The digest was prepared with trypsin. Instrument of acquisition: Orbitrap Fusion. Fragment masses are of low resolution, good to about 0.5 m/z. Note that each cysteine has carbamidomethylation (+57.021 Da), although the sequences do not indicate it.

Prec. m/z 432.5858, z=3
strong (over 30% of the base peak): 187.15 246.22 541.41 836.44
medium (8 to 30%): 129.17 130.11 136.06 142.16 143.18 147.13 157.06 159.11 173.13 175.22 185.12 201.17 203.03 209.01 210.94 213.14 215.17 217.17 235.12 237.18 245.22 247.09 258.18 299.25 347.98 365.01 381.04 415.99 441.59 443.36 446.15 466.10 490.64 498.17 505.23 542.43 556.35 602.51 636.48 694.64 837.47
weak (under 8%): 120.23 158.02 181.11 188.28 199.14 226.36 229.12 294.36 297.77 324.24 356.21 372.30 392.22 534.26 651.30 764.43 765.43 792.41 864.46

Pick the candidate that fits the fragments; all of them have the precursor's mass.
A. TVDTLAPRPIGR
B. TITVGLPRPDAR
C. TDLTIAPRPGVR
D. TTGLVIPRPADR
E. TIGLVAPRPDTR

Answer: B
How many b and y ions match? 6 for A, 8 for B, 2 for C, 4 for D and 3 for E.

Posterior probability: 99%
Assigned peaks: 157.06 [y1-18] | 175.22 [y1] | 181.11 [y3^2] | 187.15 [a2] | 215.17 [b2] | 229.12 [y2-17] | 246.22 [y2] | 356.21 [y6^2] | 441.59 [y8^2] | 541.41 [y10^2]